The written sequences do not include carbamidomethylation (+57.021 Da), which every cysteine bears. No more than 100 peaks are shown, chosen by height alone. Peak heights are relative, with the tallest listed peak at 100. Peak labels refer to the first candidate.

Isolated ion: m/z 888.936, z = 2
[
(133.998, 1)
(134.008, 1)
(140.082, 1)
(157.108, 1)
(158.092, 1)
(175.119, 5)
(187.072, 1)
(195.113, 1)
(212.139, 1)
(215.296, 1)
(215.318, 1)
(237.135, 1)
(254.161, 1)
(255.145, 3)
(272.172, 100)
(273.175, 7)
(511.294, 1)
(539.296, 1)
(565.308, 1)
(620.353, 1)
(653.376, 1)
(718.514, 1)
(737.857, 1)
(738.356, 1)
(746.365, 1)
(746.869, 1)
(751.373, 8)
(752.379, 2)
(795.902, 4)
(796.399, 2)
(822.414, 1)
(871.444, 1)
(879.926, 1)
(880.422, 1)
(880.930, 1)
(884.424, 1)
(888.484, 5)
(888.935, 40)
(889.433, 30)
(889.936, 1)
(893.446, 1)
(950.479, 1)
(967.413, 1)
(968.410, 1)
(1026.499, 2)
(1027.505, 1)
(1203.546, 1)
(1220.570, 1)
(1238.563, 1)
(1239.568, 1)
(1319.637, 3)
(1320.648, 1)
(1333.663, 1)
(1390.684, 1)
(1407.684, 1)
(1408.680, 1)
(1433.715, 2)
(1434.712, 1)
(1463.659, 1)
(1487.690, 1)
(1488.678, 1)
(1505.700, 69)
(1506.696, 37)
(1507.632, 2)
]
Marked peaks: y1 (175.119), y2 (272.172), y10 (884.424), y12 (1026.499), y16^2 (746.365), y17^2 (795.902), b2 (187.072), b5 (539.296), b7 (751.373), b8 (822.414), b9 (893.446), b16 (1390.684), b17 (1505.700), y1-H2O (157.108), y1-NH3 (158.092), y2-H2O (254.161), y2-NH3 (255.145), y14-H2O (1220.570), y16-NH3^2 (737.857), b17-H2O (1487.690), b17-NH3 (1488.678), p-H2O^2 (879.926), p-NH3^2 (880.422), p^2 (888.935), y2 isotope (273.175), y16-NH3^2 isotope (738.356), y16^2 isotope (746.869), b7 isotope (752.379), y17^2 isotope (796.399), p-NH3^2 isotope (880.930), p^2 isotope (889.433), p^2 2nd isotope (889.936), y12 isotope (1027.505), b17 isotope (1506.696)
ID: GEVPRPDAAGPAGSAGDPR (prob. 90%)
Molecular formula: C73H117N25O27
Theoretical neutral mass: 1775.8551 Da
Bond coverage: 9 of 18
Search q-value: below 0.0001
Protein's organism: Frankia alni
Precursor neutral mass: 1775.857 Da

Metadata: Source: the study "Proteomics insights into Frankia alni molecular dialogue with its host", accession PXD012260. The sample was taken from Frankia alni ACN14a. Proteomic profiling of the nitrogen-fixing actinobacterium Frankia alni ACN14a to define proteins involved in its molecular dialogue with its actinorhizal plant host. Conditions of this sample: strain: ACN14a. Cleavage enzyme: trypsin. MS used: Q Exactive.